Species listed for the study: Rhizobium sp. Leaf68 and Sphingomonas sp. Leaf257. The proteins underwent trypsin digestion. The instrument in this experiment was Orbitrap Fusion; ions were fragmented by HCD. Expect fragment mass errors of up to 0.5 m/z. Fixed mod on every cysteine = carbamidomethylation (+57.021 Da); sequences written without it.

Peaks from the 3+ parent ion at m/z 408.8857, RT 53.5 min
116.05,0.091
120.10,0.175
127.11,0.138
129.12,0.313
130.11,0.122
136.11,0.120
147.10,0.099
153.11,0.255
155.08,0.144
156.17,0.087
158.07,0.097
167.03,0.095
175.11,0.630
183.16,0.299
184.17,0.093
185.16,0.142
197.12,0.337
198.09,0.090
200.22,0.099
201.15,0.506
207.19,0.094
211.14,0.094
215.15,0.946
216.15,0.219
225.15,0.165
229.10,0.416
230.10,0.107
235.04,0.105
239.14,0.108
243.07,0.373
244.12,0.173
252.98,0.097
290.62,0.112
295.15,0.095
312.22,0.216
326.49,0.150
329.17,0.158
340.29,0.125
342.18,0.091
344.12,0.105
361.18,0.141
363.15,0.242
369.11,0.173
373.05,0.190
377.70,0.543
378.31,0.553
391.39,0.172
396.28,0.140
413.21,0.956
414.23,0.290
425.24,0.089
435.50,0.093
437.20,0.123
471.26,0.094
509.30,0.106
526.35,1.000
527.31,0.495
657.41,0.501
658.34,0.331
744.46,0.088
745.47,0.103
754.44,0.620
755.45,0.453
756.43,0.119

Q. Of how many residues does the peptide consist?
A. The peptide has 10 residues.

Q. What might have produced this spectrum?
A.
  IEIDPMITHR (99%)

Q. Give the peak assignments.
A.
- 526.35: y4
- 413.21: y3
- 215.15: a2
- 175.11: y1
- 754.44: y6
- 377.70: y6++
- 657.41: y5
- 243.07: b2
- 414.23: y3 M+1
- 312.22: y2
- 225.15: b2-H2O
- 329.17: y5++
- 509.30: y4-NH3
- 295.15: y2-NH3
- 471.26: b4
- 207.19: y3++
- 435.50: y7++

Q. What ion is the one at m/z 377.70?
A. m/z 377.70 is identified as y6++, representing the last 6 residues (PMITHR), charge 2+.

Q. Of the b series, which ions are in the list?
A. b2 and b4.

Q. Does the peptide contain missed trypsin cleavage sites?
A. No, none.